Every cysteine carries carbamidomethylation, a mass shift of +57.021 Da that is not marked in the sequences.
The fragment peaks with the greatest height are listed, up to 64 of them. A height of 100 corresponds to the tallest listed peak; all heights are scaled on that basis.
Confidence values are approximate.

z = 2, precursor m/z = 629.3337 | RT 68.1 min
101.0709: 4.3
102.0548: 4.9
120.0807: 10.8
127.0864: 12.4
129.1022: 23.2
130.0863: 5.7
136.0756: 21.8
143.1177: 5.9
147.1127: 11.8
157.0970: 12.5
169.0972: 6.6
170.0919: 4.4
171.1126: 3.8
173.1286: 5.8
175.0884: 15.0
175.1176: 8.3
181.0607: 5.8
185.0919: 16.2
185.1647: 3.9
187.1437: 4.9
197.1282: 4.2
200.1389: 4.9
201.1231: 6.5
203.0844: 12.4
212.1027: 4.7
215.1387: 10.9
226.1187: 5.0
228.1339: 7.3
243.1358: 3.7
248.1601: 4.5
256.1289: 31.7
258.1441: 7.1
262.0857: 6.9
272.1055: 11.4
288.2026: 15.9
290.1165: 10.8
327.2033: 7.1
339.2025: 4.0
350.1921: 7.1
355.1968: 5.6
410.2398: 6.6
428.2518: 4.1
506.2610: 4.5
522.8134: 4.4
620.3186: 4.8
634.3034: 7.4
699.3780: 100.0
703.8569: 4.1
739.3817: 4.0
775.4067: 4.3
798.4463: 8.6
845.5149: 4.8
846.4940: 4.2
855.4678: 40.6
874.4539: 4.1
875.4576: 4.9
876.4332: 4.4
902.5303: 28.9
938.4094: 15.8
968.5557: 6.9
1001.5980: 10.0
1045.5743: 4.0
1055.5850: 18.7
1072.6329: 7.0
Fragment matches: {"175.1176": "y1", "288.2026": "y2", "699.3780": "y6", "350.1921": "y6^2", "798.4463": "y7", "855.4678": "y8", "968.5557": "y9", "1055.5850": "y10", "203.0844": "b2", "290.1165": "b3", "272.1055": "b3-H2O", "175.0884": "a2", "258.1441": "int(SLG)", "101.0709": "imm Q"}
Match: AMSLGVPQADLR (prob. 0.99)
Mods: none
Molecular formula: C53H92N16O17S
Precursor error: -1.5 ppm
Explained intensity: 40%
Cleavages seen: 7 of 11
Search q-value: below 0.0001
Neutral mass: 1256.653 Da
Order taken from the database: A1-M2, P7-D10

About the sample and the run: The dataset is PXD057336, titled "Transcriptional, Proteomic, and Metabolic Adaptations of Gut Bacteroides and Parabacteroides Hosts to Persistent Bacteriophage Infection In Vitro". Enzymatic digestion was performed using trypsin. How were the spectra acquired? On Orbitrap Exploris 480, using HCD.